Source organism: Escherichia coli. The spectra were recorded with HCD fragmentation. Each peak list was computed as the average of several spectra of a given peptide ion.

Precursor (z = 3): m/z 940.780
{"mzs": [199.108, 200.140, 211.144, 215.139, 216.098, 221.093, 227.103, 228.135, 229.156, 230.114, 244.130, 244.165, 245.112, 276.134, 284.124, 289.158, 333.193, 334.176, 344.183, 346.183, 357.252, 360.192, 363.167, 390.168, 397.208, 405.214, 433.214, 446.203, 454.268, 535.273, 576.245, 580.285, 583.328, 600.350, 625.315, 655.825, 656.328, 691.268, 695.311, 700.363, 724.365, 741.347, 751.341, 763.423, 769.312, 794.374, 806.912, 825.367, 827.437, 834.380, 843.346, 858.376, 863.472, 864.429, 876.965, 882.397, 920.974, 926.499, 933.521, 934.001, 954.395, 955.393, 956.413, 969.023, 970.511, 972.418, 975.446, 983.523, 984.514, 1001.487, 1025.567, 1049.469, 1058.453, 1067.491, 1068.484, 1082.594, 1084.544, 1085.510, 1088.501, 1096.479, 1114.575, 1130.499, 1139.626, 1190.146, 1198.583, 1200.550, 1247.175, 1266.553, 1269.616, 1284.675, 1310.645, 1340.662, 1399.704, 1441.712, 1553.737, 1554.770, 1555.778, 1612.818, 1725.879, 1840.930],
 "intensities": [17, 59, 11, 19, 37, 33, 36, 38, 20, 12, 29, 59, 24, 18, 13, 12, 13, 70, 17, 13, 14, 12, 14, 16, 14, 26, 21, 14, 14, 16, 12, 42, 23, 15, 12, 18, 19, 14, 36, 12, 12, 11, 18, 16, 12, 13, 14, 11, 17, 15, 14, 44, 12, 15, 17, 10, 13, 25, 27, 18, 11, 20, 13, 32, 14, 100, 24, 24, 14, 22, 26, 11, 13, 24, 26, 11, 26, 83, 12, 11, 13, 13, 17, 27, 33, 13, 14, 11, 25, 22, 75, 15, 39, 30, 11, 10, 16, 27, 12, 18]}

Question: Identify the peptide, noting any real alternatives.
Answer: {"GYIAPEYWDNGITAALLNYDFSGNR": "99%"}

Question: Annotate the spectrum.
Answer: 221.093 is b2; 244.130 is internal TAA; 289.158 is y2; 334.176 is b3; 346.183 is y3; 390.168 is internal PEY; 405.214 is b4; 433.214 is y4; 576.245 is internal PEYW; 580.285 is y5; 691.268 is internal PEYWD; 695.311 is y6; 794.374 is b7; 858.376 is y7; 954.395 is y8-H2O; 955.393 is y8-NH3; 956.413 is y8-NH3 13C; 972.418 is y8; 1067.491 is y9-H2O; 1068.484 is y9-NH3; 1085.510 is y9; 1198.583 is y10; 1266.553 is b11; 1269.616 is y11; 1340.662 is y12; 1441.712 is y13; 1725.879 is y16